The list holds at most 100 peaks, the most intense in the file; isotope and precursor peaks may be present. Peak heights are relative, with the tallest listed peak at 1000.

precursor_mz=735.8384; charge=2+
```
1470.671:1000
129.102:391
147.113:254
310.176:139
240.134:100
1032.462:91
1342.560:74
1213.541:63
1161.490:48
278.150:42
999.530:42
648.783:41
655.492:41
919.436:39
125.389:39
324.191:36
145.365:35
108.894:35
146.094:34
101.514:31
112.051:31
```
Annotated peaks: 147.113 is y(1) +K, 310.176 is y(2) +Y, 1213.541 is y(10), 1342.560 is y(11) +E, 1032.462 is b(9), 1161.490 is b(10) +E, 129.102 is y(1)-H2O, 240.134 is b(2)-H2O, 1470.671 is p
Likeliest peptide: KESEASREDEYK
P(correct): 0.90
Not ruled out: none
Formula: C60H95N17O26; Theoretical neutral mass: 1469.6634 Da; Precursor mass error: -0.8 ppm; Neutral mass: 1469.662 Da; Residues whose order the peaks leave open: S3-D9

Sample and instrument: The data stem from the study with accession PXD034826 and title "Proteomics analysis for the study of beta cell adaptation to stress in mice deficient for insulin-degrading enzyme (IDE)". Organism: Mus musculus. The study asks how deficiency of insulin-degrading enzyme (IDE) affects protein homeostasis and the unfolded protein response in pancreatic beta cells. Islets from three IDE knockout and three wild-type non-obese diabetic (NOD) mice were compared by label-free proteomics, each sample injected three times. Experimental condition: strain: NOD; material: pancreatic islets. Protease: trypsin. Analysis was carried out on timsTOF. Fragments with a clear isotope pattern were recalculated as singly charged ions.